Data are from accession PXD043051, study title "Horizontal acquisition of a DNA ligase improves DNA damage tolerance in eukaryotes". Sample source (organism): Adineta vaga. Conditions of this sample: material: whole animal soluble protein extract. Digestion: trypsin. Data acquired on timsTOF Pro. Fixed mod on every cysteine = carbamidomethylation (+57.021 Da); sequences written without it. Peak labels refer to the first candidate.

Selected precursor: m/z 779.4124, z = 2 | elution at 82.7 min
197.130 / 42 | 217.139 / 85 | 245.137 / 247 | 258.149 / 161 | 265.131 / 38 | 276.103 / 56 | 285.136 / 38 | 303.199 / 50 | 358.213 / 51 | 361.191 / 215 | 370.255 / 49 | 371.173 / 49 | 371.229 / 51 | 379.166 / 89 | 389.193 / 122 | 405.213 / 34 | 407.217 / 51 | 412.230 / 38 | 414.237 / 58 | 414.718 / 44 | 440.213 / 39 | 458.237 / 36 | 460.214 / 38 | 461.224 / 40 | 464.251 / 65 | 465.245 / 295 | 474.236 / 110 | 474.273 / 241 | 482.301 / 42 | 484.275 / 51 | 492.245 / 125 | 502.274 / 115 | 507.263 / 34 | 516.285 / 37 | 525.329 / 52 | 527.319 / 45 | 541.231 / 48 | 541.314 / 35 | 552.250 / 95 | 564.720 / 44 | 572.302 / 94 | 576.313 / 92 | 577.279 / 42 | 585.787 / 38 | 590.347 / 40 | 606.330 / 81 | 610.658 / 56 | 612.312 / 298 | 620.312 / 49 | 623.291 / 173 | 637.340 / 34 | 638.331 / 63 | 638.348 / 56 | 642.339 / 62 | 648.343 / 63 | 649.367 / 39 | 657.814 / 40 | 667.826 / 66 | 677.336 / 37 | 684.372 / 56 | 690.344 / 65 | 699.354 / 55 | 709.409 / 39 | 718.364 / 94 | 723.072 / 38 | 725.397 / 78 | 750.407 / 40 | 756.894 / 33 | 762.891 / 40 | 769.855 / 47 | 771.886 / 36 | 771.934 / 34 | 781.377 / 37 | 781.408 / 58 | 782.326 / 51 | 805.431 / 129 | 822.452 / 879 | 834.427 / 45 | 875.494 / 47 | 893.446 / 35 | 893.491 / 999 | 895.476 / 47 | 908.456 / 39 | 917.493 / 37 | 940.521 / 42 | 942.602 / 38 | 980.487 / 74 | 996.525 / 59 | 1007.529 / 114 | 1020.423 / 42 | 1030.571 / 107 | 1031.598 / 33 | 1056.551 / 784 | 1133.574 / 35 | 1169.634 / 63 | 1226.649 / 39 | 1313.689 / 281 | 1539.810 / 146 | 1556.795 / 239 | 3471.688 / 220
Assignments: 465.245 [y4], 612.312 [y5], 725.397 [y6], 822.452 [y7], 893.491 [y8], 1056.551 [y9], 1169.634 [y10], 1226.649 [y11], 1313.689 [y12], 502.274 [b5], 805.431 [y7-NH3], 648.343 [y12-H2O 2+], 371.173 [b4-H2O], 718.364 [b7-H2O], 217.139 [a2], 474.273 [a5], 276.103 [int. MSG], 358.213 [int. PLF], 405.213 [int. GLYA]
Leading candidate: LMSGLYAPLFFGNK
P(correct): 99%
Other candidates: -
Modifications: none
Formula: C75H112N16O18S
Calculated monoisotopic mass: 1556.8061 Da
Precursor error: +2.6 ppm
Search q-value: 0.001
Observed mass: 1556.810 Da